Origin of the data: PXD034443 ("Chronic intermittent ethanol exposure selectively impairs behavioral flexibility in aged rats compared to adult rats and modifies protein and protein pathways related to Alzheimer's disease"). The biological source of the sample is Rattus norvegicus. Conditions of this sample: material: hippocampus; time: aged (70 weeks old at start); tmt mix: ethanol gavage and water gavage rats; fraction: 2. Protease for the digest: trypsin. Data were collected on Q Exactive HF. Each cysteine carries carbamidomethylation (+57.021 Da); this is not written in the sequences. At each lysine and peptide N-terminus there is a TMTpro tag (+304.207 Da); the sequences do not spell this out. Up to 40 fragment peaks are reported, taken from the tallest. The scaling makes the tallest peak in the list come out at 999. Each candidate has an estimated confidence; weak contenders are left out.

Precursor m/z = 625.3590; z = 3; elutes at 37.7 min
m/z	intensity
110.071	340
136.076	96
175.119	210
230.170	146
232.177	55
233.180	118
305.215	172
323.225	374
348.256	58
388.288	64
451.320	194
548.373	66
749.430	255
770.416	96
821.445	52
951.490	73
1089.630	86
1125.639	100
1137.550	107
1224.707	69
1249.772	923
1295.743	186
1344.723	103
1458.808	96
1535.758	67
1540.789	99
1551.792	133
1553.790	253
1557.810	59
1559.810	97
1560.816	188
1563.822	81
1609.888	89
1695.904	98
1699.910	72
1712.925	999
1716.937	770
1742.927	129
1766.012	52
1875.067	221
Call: KGESDVAYIQR
Confidence: high, 99%
Modifications: only the fixed ones; Error: -0.2 ppm; Explained intensity: 18%; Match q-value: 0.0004; Stretches of unproven order: G2-E3, S4-D5, I9-Q10
Assigned peaks:
m/z 749.430: y6
m/z 175.119: y1
m/z 1295.743: b7
m/z 305.215: whole tag
m/z 1137.550: y10
m/z 1125.639: b5
m/z 136.076: imm Y
m/z 1458.808: b8
m/z 951.490: y8
m/z 1224.707: b6